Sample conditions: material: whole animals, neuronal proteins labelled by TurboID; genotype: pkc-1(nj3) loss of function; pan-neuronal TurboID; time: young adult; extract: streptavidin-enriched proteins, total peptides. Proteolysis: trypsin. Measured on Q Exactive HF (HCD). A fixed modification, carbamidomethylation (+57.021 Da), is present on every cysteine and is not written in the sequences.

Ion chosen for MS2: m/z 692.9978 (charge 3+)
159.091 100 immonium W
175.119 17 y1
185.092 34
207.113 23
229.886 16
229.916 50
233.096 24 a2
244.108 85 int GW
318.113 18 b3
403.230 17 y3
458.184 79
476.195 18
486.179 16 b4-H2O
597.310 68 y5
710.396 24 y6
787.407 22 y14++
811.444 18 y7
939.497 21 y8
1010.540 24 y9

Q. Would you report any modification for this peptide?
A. Negative.

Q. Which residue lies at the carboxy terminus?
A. The residue is arginine (R).

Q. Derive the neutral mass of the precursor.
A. Computed: 2075.972 Da. Method: (m/z − 1.00728) × 3.

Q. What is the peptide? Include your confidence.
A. EMGWIADTYAQTIGHLDR [99%]